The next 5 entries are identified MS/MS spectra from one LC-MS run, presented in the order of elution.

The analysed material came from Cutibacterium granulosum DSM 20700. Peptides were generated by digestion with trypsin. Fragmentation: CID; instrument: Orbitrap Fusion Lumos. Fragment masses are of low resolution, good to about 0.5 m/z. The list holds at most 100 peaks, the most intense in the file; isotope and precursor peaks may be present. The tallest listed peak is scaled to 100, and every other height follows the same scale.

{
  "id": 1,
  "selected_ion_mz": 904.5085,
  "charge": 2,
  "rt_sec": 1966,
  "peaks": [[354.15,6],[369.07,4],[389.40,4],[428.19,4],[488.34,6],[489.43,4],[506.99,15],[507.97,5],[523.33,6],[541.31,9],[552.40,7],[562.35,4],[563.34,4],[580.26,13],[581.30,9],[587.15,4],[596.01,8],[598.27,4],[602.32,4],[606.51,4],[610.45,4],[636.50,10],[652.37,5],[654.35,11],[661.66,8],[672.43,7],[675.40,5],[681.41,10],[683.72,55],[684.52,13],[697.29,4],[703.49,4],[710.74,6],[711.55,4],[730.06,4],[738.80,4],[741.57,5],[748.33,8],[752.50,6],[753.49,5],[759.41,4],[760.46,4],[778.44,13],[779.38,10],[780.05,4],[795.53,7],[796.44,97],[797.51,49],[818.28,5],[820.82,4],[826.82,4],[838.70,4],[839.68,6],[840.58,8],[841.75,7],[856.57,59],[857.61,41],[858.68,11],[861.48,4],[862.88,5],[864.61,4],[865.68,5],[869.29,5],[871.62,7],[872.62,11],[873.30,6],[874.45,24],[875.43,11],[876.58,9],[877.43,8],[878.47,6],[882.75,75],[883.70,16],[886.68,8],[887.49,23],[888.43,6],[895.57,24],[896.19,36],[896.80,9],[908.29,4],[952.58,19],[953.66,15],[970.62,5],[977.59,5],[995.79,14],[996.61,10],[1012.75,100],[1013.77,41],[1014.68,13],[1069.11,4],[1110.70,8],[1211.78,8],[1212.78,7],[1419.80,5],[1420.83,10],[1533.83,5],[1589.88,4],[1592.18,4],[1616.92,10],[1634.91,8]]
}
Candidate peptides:
- TVLEHTDRPSALVLTR, probability 0.99
Calculated monoisotopic mass: 1806.9952 Da; Explained intensity: 50%; Bond coverage: 9 of 15; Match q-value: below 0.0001
Peak annotations: 389.40 -> y3 | 488.34 -> y4 | 672.43 -> y6 | 759.41 -> y7 | 856.57 -> y8 | 1012.75 -> y9 | 506.99 -> y9++ | 683.72 -> y12++ | 580.26 -> b5 | 681.41 -> b6 | 796.44 -> b7 | 952.58 -> b8 | 1419.80 -> b13 | 741.57 -> y7-H2O | 1110.70 -> y10-NH3 | 1211.78 -> y11-NH3 | 1589.88 -> y14-H2O | 562.35 -> b5-H2O | 778.44 -> b7-H2O | 1616.92 -> b15-NH3 | 552.40 -> a5 | 895.57 -> p-H2O++ | 797.51 -> b7 13C | 857.61 -> y8 13C | 1013.77 -> y9 13C | 1212.78 -> y11-NH3 13C

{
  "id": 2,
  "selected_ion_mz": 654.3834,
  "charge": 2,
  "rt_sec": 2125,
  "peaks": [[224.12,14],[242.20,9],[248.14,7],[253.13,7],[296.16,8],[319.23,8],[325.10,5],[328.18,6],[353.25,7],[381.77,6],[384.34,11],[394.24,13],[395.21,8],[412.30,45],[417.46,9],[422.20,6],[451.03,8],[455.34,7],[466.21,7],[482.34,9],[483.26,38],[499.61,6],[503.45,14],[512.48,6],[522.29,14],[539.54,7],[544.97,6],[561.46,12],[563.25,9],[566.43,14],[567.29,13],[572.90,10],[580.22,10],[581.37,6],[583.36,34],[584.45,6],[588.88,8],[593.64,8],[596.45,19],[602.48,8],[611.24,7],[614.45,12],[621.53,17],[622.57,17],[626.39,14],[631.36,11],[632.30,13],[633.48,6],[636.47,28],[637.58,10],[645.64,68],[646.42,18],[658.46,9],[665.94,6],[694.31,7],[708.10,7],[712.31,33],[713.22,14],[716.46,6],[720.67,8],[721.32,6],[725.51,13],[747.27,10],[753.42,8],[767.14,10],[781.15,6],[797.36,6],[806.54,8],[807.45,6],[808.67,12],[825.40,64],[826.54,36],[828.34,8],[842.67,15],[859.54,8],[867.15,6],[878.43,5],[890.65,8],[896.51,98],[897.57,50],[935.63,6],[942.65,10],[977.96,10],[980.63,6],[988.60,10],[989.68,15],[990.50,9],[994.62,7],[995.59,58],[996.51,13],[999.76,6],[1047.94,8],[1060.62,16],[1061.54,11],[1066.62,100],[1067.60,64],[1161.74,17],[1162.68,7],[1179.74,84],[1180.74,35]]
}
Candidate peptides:
- KLAVALETYATK, probability 0.99
Calculated monoisotopic mass: 1306.7497 Da; Explained intensity: 61%; Bond coverage: 11 of 11; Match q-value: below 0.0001; Protein match: Methylmalonyl-CoA carboxyltransferase (H641_04588, U1EZ43)
Peak annotations: 248.14 -> y2 | 319.23 -> y3 | 482.34 -> y4 | 583.36 -> y5 | 712.31 -> y6 | 825.40 -> y7 | 896.51 -> y8 | 995.59 -> y9 | 1066.62 -> y10 | 1179.74 -> y11 | 242.20 -> b2 | 412.30 -> b4 | 483.26 -> b5 | 596.45 -> b6 | 725.51 -> b7 | 989.68 -> b9 | 1060.62 -> b10 | 1161.74 -> b11 | 694.31 -> y6-H2O | 878.43 -> y8-H2O | 224.12 -> b2-H2O | 296.16 -> b3-NH3 | 394.24 -> b4-H2O | 384.34 -> a4 | 455.34 -> a5 | 645.64 -> p-H2O++ | 584.45 -> y5 13C | 713.22 -> y6 13C | 897.57 -> y8 13C | 990.50 -> b9 13C | 996.51 -> y9 13C | 1061.54 -> b10 13C | 1067.60 -> y10 13C | 1180.74 -> y11 13C

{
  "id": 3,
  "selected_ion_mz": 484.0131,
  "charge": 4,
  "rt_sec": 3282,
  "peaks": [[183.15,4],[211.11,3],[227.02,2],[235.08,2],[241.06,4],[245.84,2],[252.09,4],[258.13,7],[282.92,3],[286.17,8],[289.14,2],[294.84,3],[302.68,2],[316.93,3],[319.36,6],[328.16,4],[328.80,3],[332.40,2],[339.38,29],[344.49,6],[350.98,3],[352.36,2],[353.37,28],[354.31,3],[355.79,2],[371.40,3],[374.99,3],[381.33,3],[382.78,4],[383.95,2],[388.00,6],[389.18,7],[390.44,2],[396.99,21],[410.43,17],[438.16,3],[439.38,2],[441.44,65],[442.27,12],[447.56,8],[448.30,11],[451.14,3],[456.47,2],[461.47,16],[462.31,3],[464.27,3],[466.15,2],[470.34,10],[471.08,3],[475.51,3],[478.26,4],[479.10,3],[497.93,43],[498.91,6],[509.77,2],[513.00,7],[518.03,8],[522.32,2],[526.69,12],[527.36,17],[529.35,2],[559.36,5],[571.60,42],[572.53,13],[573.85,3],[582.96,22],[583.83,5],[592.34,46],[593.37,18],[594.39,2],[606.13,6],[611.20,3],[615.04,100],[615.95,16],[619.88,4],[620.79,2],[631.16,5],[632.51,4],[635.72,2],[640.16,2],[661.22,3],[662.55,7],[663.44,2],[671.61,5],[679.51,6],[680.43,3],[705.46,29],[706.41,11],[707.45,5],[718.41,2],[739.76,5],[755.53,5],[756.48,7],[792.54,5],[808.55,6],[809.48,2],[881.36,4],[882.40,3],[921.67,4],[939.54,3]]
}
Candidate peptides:
- GGHVAGLLSFLPEEHITR, probability 0.99
Calculated monoisotopic mass: 1932.0217 Da; Explained intensity: 54%; Bond coverage: 6 of 17; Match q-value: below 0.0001; Protein match: DNA gyrase subunit A (gyrA, U1FDX8)
Peak annotations: 441.44 -> y7++ | 497.93 -> y8++ | 571.60 -> y9++ | 615.04 -> y10++ | 410.43 -> y10+++ | 448.30 -> y11+++ | 252.09 -> b3 | 592.34 -> b7 | 705.46 -> b8 | 353.37 -> b8++ | 792.54 -> b9 | 396.99 -> b9++ | 939.54 -> b10 | 470.34 -> b10++ | 461.47 -> b10-H2O++ | 518.03 -> b11-H2O++ | 593.37 -> b7 13C | 706.41 -> b8 13C

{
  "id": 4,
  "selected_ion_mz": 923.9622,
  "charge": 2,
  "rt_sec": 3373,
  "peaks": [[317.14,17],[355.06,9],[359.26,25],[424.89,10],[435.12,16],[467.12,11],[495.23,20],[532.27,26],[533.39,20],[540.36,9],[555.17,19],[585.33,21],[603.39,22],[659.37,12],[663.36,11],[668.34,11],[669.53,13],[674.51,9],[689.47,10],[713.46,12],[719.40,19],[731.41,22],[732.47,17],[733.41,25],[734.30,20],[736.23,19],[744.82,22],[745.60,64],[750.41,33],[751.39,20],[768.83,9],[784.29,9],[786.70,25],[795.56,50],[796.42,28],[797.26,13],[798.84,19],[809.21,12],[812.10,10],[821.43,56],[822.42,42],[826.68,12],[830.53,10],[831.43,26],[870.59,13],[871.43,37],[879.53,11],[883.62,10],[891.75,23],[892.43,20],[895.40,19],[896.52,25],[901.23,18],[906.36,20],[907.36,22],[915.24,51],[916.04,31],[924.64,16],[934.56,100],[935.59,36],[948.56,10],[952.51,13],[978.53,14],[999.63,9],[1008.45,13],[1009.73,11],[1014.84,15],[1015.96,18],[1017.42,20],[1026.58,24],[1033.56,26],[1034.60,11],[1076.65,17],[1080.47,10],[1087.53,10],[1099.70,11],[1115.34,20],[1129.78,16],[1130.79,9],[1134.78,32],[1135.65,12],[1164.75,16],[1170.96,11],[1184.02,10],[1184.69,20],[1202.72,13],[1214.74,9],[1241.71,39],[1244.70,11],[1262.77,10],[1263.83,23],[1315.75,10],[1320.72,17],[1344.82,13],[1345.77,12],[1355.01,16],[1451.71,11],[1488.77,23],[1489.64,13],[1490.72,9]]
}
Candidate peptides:
- WATPEQTVIAM(ox)ASQAAR, probability 0.99
Calculated monoisotopic mass: 1845.9043 Da; Explained intensity: 34%; Bond coverage: 11 of 16; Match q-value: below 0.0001
Peak annotations: 317.14 -> y3 | 532.27 -> y5 | 603.39 -> y6 | 750.41 -> y7 | 821.43 -> y8 | 934.56 -> y9 | 1033.56 -> y10 | 1134.78 -> y11 | 1262.77 -> y12 | 1488.77 -> y14 | 795.56 -> y15++ | 359.26 -> b3 | 585.33 -> b5 | 713.46 -> b6 | 1026.58 -> b9 | 1244.70 -> b11 | 1315.75 -> b12 | 733.41 -> y7-NH3 | 915.24 -> p-H2O++ | 751.39 -> y7 13C | 935.59 -> y9 13C | 1034.60 -> y10 13C | 1135.65 -> y11 13C | 1489.64 -> y14 13C

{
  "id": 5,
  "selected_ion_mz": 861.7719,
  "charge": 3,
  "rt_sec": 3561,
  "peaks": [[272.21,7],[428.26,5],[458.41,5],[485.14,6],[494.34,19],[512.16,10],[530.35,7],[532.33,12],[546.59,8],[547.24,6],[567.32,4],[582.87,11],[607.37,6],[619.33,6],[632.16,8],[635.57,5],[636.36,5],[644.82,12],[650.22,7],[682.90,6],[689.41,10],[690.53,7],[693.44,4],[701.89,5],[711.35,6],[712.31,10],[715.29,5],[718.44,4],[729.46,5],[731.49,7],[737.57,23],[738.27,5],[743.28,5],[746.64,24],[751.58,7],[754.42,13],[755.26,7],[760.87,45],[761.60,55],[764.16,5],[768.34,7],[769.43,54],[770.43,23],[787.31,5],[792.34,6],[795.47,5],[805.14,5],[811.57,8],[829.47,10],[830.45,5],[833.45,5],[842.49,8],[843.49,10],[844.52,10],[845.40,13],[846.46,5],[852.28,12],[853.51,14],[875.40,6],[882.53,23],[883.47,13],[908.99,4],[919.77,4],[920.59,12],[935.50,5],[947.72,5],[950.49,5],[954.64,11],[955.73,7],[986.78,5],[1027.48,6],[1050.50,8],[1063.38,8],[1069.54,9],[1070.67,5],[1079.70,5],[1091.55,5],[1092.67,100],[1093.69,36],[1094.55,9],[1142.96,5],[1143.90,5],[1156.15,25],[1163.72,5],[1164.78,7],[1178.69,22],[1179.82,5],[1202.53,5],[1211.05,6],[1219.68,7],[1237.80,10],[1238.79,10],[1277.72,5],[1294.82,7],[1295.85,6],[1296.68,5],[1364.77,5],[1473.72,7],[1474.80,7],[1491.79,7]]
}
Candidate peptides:
- ETQQYNVDKLSNAPILGSLYSDK, probability 0.90
Calculated monoisotopic mass: 2582.2864 Da; Explained intensity: 39%; Bond coverage: 9 of 22; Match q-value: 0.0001; Protein match: ABC transporter substrate-binding protein (L860_02585, A0A9X5LWF9)
Peak annotations: 512.16 -> y4 | 712.31 -> y6 | 769.43 -> y7 | 882.53 -> y8 | 1092.67 -> y10 | 1163.72 -> y11 | 1277.72 -> y12 | 1364.77 -> y13 | 682.90 -> y13++ | 650.22 -> b5 | 1219.68 -> b10 | 1491.79 -> b13 | 746.64 -> b13++ | 494.34 -> y4-H2O | 852.28 -> y16-H2O++ | 845.40 -> b7-H2O | 644.82 -> b11-H2O++ | 737.57 -> b13-H2O++ | 770.43 -> y7 13C | 883.47 -> y8 13C | 1093.69 -> y10 13C